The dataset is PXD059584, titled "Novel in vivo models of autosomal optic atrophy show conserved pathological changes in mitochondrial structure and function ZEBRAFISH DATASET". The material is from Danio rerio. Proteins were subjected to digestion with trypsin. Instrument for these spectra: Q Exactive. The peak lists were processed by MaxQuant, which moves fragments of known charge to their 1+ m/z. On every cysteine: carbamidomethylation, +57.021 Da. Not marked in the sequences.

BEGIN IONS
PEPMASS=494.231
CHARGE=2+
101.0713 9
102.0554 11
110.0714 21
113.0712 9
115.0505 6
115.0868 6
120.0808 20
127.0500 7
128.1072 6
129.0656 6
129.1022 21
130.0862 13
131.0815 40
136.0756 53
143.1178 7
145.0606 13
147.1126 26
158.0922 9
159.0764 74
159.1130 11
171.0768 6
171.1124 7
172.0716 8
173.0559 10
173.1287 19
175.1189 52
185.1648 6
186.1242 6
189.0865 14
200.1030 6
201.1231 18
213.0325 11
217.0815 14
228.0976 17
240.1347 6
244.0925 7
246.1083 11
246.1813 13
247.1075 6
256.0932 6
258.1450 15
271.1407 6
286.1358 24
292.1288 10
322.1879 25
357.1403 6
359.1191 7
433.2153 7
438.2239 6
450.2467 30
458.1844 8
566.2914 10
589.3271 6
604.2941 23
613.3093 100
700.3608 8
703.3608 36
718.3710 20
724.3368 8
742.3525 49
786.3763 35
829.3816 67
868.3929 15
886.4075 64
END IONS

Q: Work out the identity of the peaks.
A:
y4	613.3093
b2	159.0764
y6	829.3816
y7	886.4075
Imm-Y	136.0756
y1	175.1189
y5	742.3525
a2	131.0815
y3	450.2467
y2	322.1879
Imm-F	120.0808
b3-H2O	228.0976
y7-H2O	868.3929
internal-SE-CO	189.0865
internal-SE	217.0815
internal-GS	145.0606
b3	246.1083
Imm-E	102.0554
internal-YQ	292.1288
y1-NH3	158.0922
Imm-Q	101.0713
y5-H2O	724.3368
y3-NH3	433.2153
internal-GS-H2O	127.0500
b4-H2O	357.1403

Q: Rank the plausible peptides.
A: TGSEYQFR - secure, 99%

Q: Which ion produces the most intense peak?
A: The ion observed at m/z 613.3093 is y4. It represents the last 4 residues (YQFR), charge 1+.